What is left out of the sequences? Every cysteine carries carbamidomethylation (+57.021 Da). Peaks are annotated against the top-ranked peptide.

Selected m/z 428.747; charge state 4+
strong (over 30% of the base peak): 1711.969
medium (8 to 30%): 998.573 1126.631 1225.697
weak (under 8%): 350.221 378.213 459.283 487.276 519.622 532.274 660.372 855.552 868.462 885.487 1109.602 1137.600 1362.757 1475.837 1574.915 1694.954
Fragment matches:
m/z 1711.969: precursor
m/z 1126.631: y8
m/z 1225.697: y9
m/z 998.573: y7
m/z 1574.915: y12
m/z 487.276: b4
m/z 1109.602: y8-NH3
m/z 1475.837: y11
m/z 885.487: y6
m/z 1362.757: y10
m/z 350.221: b3
m/z 459.283: a4
m/z 868.462: y6-NH3
Putative peptide: HVLHVQLNRPEK[hydroxyisobutyryl]R
Est. probability: 35%
Observed mass: 1710.959 Da

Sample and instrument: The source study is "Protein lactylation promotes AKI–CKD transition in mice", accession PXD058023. Species sampled: Mus musculus. Sample conditions: material: kidney. For digestion, trypsin was used. The experiment used timsTOF Pro as its mass spectrometer. Fragments with a clear isotope pattern were recalculated as singly charged ions.